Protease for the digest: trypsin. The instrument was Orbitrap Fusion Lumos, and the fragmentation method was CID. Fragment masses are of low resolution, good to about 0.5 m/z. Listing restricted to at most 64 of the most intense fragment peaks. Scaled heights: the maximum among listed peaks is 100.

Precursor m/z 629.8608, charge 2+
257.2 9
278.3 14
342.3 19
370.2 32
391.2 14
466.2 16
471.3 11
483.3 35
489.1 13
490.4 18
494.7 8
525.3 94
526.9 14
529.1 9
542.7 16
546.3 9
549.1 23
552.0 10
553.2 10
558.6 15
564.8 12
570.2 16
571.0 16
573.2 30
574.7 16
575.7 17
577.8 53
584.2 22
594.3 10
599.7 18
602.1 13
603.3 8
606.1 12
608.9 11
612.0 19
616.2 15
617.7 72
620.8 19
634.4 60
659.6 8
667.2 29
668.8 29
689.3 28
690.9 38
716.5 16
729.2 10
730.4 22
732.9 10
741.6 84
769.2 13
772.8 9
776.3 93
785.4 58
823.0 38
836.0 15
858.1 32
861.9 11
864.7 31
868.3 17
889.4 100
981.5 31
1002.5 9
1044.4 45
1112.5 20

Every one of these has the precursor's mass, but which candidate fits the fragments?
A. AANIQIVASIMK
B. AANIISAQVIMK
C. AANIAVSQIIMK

B - AANIISAQVIMK. Matched ions (b and y): 12 for A, 17 for B and 11 for C.

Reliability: 0.99
Labelled peaks:
889.4	y8
776.3	y7
483.3	b5
370.2	b4
981.5	b10
689.3	y6
1112.5	b11
620.8	precursor-H2O^2
490.4	y4
868.3	b9
570.2	b6
466.2	b5-NH3
391.2	y3
769.2	b8
594.3	y11^2
553.2	b6-NH3
1002.5	y9